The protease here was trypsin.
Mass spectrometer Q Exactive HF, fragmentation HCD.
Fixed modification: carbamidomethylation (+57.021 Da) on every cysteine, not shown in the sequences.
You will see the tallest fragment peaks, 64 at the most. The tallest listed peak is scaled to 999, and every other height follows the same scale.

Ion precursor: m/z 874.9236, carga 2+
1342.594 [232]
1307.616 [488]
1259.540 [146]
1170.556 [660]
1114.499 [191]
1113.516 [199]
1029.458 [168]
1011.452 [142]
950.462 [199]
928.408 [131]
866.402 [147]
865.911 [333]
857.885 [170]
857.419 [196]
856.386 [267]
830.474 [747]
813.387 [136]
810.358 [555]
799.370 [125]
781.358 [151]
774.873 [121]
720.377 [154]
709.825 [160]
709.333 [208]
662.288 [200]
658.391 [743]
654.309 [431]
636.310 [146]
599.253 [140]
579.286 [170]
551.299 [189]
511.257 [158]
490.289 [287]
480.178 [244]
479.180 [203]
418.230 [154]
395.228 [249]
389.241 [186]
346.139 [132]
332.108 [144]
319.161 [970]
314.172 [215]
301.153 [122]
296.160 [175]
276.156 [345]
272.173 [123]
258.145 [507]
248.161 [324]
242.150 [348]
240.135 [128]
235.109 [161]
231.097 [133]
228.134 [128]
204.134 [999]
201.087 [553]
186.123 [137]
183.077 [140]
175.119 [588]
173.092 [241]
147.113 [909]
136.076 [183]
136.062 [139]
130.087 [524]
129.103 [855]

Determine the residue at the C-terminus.
That is lysine (K).

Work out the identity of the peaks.
147.11 → y1+ +K
276.16 → y2+ +E
389.24 → y3+ +L
490.29 → y4+ +T
720.38 → y6+ +TE
950.46 → y8+ +TE
1113.52 → y9+ +Y
1170.56 → y10+ +G
1307.62 → y11+ +H
654.31 → y11++
774.87 → y13++ +IQ
201.09 → b2+ +EA
314.17 → b3+ +I
579.29 → b5+ +QH
636.31 → b6+ +G
799.37 → b7+ +Y
1029.46 → b9+ +TE
1259.54 → b11+ +TE
129.10 → y1-H2O+
130.09 → y1-NH3+
258.15 → y2-H2O+
709.33 → y12-H2O++
709.83 → y12-NH3++
183.08 → b2-H2O+
296.16 → b3-H2O+
781.36 → b7-H2O+
1011.45 → b9-H2O+
1342.59 → b12-H2O+
173.09 → a2+
865.91 → p-H2O++
866.40 → p-NH3++
231.10 → internal TE
242.15 → internal IQ
136.08 → immonium Y

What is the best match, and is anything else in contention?
EAIQHGYTETETLEK
Chance of being right: 99%
Competing matches: none

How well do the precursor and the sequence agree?
With a calculated m/z of 874.9205, the error comes to +3.5 ppm.